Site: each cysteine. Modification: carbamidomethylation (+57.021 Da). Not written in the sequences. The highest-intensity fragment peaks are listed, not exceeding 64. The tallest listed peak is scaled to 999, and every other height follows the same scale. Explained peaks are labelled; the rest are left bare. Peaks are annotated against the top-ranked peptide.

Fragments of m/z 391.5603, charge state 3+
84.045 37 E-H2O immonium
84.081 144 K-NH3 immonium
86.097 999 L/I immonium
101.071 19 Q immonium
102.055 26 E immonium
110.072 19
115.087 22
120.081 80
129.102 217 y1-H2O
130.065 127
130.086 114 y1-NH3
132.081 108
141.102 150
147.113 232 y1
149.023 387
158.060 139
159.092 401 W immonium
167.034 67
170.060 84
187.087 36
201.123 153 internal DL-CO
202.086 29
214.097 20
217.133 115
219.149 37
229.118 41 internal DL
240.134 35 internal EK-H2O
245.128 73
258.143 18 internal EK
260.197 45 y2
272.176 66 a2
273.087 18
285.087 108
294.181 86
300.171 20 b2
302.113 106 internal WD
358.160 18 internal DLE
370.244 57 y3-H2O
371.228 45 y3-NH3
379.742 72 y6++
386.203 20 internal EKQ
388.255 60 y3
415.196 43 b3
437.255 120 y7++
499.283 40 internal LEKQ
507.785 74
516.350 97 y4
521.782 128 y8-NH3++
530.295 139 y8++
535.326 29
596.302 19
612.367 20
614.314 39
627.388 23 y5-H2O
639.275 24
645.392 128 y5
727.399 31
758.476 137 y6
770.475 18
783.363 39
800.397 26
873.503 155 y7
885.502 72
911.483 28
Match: LWDLEKQIK 99%
Modifications: none
Molecular formula: C55H89N13O15
Matched intensity: 65%
Backbone bonds with an ion: 8 of 8
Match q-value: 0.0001
Protein's organism: Homo sapiens
Measured neutral mass: 1171.659 Da
Order taken from the database: none

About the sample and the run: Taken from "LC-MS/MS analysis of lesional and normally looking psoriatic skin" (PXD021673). Sample species: Homo sapiens. Sample details: material: healthy skin; clinical group: healthy volunteer. Digest: trypsin. Mass spectrometer: Q Exactive. Fragmentation method: HCD.